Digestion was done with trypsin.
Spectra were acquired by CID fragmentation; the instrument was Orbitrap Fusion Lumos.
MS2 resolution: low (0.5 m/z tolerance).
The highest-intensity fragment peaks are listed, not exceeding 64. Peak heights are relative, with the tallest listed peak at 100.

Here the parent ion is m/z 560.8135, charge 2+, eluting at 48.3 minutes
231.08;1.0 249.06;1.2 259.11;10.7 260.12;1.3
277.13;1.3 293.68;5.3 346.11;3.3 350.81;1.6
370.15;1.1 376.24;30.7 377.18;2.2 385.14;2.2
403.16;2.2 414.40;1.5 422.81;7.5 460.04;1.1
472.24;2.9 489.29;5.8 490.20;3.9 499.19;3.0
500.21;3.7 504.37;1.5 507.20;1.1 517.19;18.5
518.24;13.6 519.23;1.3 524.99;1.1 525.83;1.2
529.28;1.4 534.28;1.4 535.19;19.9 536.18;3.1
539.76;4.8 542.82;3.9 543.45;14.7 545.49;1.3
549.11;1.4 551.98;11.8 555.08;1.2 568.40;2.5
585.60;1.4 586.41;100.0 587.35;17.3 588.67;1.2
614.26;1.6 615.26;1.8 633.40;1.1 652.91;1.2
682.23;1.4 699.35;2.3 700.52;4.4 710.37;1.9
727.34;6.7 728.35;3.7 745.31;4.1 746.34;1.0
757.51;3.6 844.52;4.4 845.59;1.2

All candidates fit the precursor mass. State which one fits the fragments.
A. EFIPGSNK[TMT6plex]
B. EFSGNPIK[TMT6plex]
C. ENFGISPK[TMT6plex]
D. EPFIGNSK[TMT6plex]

B fits best.

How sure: confident, 99%
Assigned peaks: 376.24 y1, 489.29 y2, 586.41 y3, 700.52 y4, 757.51 y5, 844.52 y6, 422.81 y6++, 535.19 b5, 745.31 b7, 472.24 y2-NH3, 568.40 y3-H2O, 259.11 b2-H2O, 346.11 b3-H2O, 403.16 b4-H2O, 517.19 b5-H2O, 727.34 b7-H2O, 551.98 prec-H2O++, 377.18 y1 13C, 536.18 b5 13C, 587.35 y3 13C, 746.34 b7 13C, 845.59 y6 13C